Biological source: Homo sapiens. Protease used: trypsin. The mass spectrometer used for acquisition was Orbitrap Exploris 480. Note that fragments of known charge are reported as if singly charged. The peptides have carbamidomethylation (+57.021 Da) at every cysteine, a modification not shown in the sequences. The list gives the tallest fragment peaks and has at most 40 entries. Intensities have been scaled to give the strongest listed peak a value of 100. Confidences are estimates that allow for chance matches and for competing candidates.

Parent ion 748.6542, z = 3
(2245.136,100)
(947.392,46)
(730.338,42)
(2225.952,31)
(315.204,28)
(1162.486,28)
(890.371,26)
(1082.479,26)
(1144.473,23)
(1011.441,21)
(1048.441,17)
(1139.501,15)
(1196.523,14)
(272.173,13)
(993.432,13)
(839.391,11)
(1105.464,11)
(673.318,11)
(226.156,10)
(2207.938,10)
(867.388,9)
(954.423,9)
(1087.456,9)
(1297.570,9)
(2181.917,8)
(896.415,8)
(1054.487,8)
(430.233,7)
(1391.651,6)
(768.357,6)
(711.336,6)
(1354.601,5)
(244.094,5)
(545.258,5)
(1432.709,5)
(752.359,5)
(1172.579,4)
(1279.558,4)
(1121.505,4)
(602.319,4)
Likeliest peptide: GGEPKGPEDSGAGGTGCGGADDPAK - 0.99
Mods: only the fixed ones | Molecular formula: C88H138N28O39S | Theoretical neutral mass: 2242.9397 Da | Error: +0.5 ppm | Cleavages seen: 15 of 24 | Measured neutral mass: 2242.941 Da | Residues whose order the peaks leave open: G1-E3, P4-E8, G19-A20, P23-K25
Peak annotations:
315.204	y(3) +PAK
430.233	y(4) +D
545.258	y(5) +D
673.318	y(7) +GA
730.338	y(8) +G
890.371	y(9) +C
947.392	y(10) +G
1048.441	y(11) +T
1105.464	y(12) +G
1162.486	y(13) +G
244.094	b(3) +GGE
752.359	b(8)
867.388	b(9) +D
954.423	b(10) +S
1011.441	b(11) +G
1082.479	b(12) +A
1139.501	b(13) +G
1196.523	b(14) +G
1297.570	b(15) +T
1354.601	b(16) +G
1087.456	y(12)-H2O
1144.473	y(13)-H2O
993.432	b(11)-H2O
1279.558	b(15)-H2O
839.391	a(9)
1054.487	a(12)
226.156	int. PK